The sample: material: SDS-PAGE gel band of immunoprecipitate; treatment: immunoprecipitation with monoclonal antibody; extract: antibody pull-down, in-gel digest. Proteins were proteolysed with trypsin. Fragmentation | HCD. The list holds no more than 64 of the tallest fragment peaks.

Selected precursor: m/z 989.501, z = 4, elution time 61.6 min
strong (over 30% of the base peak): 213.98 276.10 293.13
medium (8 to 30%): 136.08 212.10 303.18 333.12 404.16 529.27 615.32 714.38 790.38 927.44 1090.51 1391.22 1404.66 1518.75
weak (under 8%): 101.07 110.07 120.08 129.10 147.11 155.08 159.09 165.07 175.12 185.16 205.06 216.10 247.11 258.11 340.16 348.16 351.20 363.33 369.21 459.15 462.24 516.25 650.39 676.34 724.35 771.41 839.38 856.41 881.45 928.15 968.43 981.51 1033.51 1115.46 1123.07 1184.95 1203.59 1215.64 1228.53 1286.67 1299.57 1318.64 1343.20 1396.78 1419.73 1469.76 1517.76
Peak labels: {"101.07": "a2", "110.07": "imm H", "120.08": "imm F", "136.08": "imm Y", "175.12": "y1", "212.10": "b3-64", "216.10": "internal GTG", "276.10": "b3", "303.18": "y2", "333.12": "internal GM[Oxidation]Q", "340.16": "b4-64", "348.16": "internal TM[Oxidation]V", "351.20": "internal VGPP", "369.21": "internal PGLT", "404.16": "b4", "516.25": "internal PGLTM[Oxidation]", "529.27": "y4", "615.32": "internal PGLTM[Oxidation]V", "676.34": "y5", "790.38": "y6", "927.44": "y7", "1090.51": "y8", "1203.59": "y9", "1391.22": "y25^2+", "1404.66": "y11", "1419.73": "y26^2+", "1517.76": "y12"}
ID: AGM[Oxidation]QPGLTM[Oxidation]VVGPPGTGKTDVAVQIISNIYHNFPEQR
P(correct): 0.45
Alternatives: AGM[Oxidation]QPGLTM[Oxidation]VVGPPGTGKTDVAVQIISNLYHNFPEQR (0.45)
Precursor neutral mass: 3953.975 Da